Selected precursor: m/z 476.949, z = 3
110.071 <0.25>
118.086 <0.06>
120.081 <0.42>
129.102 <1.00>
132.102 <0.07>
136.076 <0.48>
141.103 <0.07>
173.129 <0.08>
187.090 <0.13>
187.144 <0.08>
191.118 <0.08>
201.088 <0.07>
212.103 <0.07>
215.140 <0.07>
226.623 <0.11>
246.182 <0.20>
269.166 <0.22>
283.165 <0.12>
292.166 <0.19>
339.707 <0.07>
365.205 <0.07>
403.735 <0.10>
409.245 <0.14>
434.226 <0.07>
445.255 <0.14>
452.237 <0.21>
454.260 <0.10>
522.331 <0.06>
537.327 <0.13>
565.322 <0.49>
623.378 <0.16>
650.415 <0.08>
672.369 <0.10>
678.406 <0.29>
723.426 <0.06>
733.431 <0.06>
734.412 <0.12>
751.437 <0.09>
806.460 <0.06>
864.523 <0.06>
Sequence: ARHSLLQTLYKV (99%)
Modifications: none
Formula: C65H109N19O17
Calculated monoisotopic mass: 1427.8249 Da
Explained intensity: 63%
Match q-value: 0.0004
Protein: Ran GTPase-activating protein 1 (RANGAP1, P46060)
Position in protein: 576-587
Order taken from the database: A1-H3
Peak assignments:
- 110.071: imm. H
- 118.086: y1
- 136.076: imm. Y
- 187.144: TL-CO internal
- 215.140: TL internal
- 226.623: b4++
- 246.182: y2
- 283.165: b5++
- 292.166: YK internal
- 339.707: b6++
- 365.205: b3
- 403.735: b7++
- 409.245: y3
- 434.226: b4-H2O
- 445.255: b8-H2O++
- 452.237: b4
- 454.260: b8++
- 522.331: y4
- 537.327: a5
- 565.322: b5
- 623.378: y5
- 650.415: a6
- 678.406: b6
- 733.431: y6-H2O
- 734.412: y6-NH3
- 751.437: y6
- 806.460: b7
- 864.523: y7

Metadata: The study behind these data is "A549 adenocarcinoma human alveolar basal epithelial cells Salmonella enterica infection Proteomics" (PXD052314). The study's record names Escherichia coli and Homo sapiens. Experimental condition: strain: A549; material: cells. There was no protease digestion in this experiment. MS2 spectra: HCD, acquired on Orbitrap Exploris 480.